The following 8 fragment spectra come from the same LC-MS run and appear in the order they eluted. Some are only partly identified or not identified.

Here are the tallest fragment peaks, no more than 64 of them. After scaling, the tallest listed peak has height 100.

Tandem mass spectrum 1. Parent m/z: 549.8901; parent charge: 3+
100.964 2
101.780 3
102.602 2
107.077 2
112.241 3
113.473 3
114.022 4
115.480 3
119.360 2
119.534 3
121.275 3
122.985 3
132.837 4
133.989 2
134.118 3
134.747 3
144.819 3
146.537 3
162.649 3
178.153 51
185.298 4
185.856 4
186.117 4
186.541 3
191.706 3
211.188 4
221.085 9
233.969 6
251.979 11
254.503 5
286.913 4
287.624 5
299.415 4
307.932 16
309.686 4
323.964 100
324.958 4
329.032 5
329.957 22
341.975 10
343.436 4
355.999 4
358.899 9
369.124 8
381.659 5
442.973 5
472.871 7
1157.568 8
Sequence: unknown

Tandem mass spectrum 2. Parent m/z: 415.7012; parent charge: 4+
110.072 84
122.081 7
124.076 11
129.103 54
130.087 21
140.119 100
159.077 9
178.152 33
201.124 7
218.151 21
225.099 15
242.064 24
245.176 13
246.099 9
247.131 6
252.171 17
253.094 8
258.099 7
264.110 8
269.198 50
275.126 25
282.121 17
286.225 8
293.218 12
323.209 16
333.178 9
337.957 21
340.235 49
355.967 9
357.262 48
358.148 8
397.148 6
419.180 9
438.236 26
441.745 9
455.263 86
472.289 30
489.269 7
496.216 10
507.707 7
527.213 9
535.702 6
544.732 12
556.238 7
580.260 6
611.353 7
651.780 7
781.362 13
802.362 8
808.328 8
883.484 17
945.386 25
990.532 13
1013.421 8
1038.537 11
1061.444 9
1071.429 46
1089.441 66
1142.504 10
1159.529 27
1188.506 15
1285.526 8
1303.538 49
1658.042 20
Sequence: not identified

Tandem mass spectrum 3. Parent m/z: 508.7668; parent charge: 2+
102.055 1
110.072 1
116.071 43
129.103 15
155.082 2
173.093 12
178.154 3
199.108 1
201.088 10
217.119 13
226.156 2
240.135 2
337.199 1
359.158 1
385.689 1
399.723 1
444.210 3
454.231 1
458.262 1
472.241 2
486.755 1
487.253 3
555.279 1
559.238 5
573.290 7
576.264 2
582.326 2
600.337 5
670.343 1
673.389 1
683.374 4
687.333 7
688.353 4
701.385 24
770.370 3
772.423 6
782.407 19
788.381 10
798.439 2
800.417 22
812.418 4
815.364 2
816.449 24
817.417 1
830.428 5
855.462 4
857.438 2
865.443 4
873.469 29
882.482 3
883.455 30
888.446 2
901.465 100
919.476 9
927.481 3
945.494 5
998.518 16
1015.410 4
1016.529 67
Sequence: not identified

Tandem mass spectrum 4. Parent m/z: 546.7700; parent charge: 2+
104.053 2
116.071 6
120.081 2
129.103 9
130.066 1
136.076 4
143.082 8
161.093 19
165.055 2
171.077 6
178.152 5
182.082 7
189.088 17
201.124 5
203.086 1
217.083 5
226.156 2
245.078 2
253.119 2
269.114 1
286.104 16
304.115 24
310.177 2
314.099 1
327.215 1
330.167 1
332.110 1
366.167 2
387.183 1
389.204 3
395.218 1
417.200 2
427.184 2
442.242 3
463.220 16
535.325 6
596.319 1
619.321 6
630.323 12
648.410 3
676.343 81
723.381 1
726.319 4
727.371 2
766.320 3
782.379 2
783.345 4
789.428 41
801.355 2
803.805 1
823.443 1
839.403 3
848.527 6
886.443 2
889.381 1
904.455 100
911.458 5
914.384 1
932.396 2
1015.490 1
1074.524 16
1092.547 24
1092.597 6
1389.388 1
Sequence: TSPRTSPSPY [likely]; or TSPRTSPPSY [long shot]
Peak assignments for the leading candidate:
imm Y 136.076
a2 161.093
b2-H2O 171.077
y1 182.082
b2 189.088
y3 366.167
b4 442.242
y4 463.220
b6 630.323
b7 727.371
y8-H2O 886.443
y8 904.455
b9 911.458

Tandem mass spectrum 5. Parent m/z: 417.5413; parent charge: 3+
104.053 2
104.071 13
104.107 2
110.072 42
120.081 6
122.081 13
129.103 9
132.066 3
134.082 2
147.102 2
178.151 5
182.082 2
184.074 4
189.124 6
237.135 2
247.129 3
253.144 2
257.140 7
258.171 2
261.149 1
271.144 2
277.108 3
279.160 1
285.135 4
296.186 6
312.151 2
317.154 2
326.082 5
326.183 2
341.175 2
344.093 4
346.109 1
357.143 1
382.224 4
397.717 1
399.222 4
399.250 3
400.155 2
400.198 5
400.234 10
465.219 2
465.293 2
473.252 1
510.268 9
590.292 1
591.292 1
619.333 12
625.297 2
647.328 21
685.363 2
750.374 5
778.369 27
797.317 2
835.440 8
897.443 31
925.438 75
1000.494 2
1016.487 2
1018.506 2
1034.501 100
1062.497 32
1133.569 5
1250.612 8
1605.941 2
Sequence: unknown

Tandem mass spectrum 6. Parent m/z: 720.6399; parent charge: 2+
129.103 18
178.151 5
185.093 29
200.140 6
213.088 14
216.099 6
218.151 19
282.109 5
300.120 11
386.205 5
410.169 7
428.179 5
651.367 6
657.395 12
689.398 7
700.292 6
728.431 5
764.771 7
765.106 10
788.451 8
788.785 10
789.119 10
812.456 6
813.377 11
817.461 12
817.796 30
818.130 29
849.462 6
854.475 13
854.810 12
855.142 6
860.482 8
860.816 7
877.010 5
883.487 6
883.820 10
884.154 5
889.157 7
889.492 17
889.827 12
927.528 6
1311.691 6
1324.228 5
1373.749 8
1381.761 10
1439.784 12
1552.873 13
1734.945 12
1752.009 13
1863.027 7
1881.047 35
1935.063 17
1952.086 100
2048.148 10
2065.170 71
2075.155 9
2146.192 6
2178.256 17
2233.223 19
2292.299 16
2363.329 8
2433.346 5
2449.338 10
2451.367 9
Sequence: unknown

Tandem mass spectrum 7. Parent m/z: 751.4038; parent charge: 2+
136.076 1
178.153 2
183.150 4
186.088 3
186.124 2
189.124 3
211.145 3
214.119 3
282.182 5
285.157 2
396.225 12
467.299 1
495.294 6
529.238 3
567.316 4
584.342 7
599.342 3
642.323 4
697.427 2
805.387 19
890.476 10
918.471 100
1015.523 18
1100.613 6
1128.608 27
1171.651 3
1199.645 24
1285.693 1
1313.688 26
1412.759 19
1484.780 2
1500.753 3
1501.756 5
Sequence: REQDIYLPIANVA [near certain]
PTMs: none | Share of listed intensity explained: 95%
Peak assignments:
imm Y 136.076
int. LP-CO 183.150
int. AN 186.088
int. NV-CO 186.124
y2 189.124
int. LP 211.145
int. NV 214.119
int. PIA 282.182
y3-H2O 285.157
int. PIAN 396.225
int. PIANV 495.294
b4 529.238
y6-NH3 567.316
y6 584.342
b5 642.323
y7 697.427
b6 805.387
a7 890.476
b7 918.471
b8 1015.523
a9 1100.613
b9 1128.608
a10 1171.651
b10 1199.645
a11 1285.693
b11 1313.688
b12 1412.759

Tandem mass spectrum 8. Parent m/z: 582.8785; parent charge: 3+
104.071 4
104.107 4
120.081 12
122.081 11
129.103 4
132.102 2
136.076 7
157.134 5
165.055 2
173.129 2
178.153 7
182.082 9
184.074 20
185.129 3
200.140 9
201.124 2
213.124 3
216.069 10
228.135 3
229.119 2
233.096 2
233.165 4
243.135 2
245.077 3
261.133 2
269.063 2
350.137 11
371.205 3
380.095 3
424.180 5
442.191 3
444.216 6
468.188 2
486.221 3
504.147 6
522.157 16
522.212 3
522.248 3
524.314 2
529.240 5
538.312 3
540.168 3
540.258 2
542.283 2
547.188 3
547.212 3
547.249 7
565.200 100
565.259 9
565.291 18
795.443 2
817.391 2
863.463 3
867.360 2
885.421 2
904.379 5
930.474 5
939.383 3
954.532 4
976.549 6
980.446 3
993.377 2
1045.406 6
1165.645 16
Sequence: no peptide assigned

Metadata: The sample originates from Homo sapiens. Immunopeptidomics of HLA class I peptides from HCT116 colon cancer cells treated with the PRMT5 inhibitor T1-44 or DMSO vehicle. The aim is to find retained-intron-derived peptides presented on MHC class I after PRMT5 inhibition. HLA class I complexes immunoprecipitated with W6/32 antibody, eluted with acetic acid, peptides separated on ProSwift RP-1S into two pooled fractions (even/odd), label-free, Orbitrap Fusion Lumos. Recorded for this sample: strain: HCT116; material: colon cancer cells. Proteolytic digestion was not part of the sample preparation. Spectra were acquired on Orbitrap Fusion Lumos.